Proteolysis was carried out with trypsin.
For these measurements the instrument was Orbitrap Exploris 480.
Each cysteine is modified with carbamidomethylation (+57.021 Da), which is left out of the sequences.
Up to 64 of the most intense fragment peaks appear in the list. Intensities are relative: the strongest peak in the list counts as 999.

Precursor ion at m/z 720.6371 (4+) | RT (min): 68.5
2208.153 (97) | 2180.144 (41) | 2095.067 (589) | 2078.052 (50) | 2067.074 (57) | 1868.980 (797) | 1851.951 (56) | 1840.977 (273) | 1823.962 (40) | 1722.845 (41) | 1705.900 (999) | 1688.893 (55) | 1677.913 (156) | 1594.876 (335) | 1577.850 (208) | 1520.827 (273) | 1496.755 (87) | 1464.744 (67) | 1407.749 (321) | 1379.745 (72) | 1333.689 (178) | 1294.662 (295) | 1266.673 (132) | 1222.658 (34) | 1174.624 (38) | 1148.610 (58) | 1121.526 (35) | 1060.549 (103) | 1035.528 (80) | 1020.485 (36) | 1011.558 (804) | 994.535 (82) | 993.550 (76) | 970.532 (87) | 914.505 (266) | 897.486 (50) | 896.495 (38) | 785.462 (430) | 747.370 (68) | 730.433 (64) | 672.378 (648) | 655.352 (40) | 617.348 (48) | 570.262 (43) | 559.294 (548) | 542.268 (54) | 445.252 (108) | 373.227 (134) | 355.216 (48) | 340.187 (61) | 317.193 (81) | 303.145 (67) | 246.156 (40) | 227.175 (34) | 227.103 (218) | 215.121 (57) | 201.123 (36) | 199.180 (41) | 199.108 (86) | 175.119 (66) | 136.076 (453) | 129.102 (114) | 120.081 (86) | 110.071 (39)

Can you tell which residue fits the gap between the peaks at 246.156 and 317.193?
Difference 71.037, in line with alanine (A) (residue mass 71.037).

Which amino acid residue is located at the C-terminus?
R = arginine.

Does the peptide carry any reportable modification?
No reportable modification.

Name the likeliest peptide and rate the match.
KLMPFIESNPHLLGQYPEILNQAAR - 99%

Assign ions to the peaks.
y1 175.12, y2 246.16, y3 317.19, y4 445.25, y5 559.29, y6 672.38, y7 785.46, y8 914.51, y9 1011.56, y10 1174.62, b3 373.23, b5 617.35, b6 730.43, b9 1060.55, b11 1294.66, b12 1407.75, b13 1520.83, b14 1577.85, b15 1705.90, b16 1868.98, b18 2095.07, b19 2208.15, y5-NH3 542.27, y6-NH3 655.35, y8-H2O 896.50, y8-NH3 897.49, y9-H2O 993.55, y9-NH3 994.54, b3-H2O 355.22, b15-NH3 1688.89, b16-NH3 1851.95, b18-NH3 2078.05, a11 1266.67, a12 1379.75, a15 1677.91, a16 1840.98, a18 2067.07, a19 2180.14, int. PE-CO 199.11, int. LL-CO 199.18, int. PE 227.10, int. LL 227.18, int. PEI 340.19, imm. H 110.07, imm. F 120.08, imm. Y 136.08